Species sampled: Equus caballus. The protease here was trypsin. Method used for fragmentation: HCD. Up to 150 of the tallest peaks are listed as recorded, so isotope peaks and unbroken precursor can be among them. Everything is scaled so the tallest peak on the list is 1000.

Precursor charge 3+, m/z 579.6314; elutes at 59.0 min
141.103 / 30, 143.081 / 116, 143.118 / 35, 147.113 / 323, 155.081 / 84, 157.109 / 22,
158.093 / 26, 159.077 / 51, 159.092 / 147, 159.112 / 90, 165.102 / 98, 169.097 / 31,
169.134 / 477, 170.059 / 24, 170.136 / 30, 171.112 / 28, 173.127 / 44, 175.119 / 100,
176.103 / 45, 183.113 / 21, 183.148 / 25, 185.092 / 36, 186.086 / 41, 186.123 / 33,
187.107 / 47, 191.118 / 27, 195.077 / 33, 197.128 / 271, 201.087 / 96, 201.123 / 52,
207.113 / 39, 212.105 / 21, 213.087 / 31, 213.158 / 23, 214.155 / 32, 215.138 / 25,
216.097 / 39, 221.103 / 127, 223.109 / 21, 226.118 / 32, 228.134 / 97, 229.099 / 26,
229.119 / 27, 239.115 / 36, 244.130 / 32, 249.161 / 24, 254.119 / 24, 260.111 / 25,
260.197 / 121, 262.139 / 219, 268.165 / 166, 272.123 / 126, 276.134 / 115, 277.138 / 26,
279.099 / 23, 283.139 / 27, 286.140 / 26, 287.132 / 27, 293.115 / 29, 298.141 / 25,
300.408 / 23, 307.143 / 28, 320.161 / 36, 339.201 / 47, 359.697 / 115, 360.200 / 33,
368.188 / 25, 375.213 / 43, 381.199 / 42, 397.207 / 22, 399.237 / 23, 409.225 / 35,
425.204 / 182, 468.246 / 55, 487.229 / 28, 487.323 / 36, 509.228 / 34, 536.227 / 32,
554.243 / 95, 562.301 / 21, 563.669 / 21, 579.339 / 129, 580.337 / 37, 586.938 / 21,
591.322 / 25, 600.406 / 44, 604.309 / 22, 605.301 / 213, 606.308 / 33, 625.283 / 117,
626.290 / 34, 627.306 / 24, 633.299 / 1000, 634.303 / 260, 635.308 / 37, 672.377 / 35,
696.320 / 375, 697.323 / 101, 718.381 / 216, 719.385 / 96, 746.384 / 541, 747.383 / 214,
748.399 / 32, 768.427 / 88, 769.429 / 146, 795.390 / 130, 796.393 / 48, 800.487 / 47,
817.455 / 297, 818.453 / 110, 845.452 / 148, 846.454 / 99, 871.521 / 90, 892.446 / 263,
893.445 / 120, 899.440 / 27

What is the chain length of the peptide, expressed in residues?
15 residues long.

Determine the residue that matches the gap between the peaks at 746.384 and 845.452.
The residue matching the gap of 99.068 is valine (V), residue mass 99.068.

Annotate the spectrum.
internal AA at 143.081, internal VA-CO at 143.118, y1 at 147.113, internal VP-CO at 169.134, internal VP-CO M+1 at 170.136, internal VA at 171.112, a2 at 191.118, internal VP at 197.128, internal AE at 201.087, internal IV at 213.158, y2-H2O at 244.130, y2 at 262.139, internal PVA at 268.165, internal AAE at 272.123, internal YD at 279.099, internal EY at 293.115, internal PVAA at 339.201, b3 at 375.213, y3 at 425.204, internal PVAAE at 468.246, b4-NH3 at 487.229, y4 at 554.243, a5 at 605.301, a5 M+1 at 606.308, y5 at 625.283, y5 M+1 at 626.290, b5 at 633.299, b5 M+1 at 634.303, b5 M+2 at 635.308, y6 at 696.320, y6 M+1 at 697.323, b6 at 746.384, b6 M+1 at 747.383, y7 at 795.390, y7 M+1 at 796.393, a7 at 817.455, a7 M+1 at 818.453, b7 at 845.452, b7 M+1 at 846.454, y8 at 892.446, y8 M+1 at 893.445

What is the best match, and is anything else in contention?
{"FAREEIVPVAAEYDK": "99%"}

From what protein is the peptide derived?
Medium-chain specific acyl-CoA dehydrogenase, mitochondrial (ACADM, A0A3Q2HVF7), residues 61 to 75.